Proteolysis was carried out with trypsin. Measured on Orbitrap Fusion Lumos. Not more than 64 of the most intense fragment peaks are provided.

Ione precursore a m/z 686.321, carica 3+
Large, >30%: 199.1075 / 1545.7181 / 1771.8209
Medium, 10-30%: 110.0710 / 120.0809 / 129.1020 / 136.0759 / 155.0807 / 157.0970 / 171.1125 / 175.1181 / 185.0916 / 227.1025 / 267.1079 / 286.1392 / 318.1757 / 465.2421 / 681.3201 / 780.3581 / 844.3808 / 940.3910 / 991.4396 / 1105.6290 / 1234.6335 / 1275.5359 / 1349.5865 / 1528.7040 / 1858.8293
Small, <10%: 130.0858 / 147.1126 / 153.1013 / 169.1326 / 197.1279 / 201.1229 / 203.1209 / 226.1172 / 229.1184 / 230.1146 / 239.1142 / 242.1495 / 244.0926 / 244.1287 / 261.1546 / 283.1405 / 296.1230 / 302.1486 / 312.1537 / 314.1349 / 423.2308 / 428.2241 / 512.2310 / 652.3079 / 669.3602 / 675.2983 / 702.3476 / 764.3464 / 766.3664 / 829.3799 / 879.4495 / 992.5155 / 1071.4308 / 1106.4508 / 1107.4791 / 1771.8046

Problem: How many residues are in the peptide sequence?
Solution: Length: 18 residues.

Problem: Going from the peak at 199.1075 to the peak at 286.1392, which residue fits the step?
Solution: The interval measures 87.0317 and matches serine (S), residue mass 87.0320.

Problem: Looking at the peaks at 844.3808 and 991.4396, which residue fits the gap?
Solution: Gap 147.0588: phenylalanine (F), residue mass 147.0684.

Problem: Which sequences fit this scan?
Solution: TPSPEPVDKDFYSEFGNK [high]

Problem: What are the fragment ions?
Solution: 147.1126 y1; 261.1546 y2; 318.1757 y3; 465.2421 y4; 681.3201 y6; 844.3808 y7; 991.4396 y8; 1349.5865 y11; 675.2983 y11^2; 1545.7181 y13; 1771.8209 y15; 1858.8293 y16; 199.1075 b2; 286.1392 b3; 512.2310 b5; 129.1020 y1-18; 130.0858 y1-17; 244.1287 y2-17; 1528.7040 y13-17; 764.3464 y13-18^2; 829.3799 y14-17^2; 171.1125 a2; 157.0970 int PS-28; 169.1326 int PV-28; 185.0916 int PS; 197.1279 int PV; 227.1025 int PE; 296.1230 int SPE-18; 312.1537 int PVD; 314.1349 int SPE; 702.3476 int PVDKDF; 120.0809 F immonium; 136.0759 Y immonium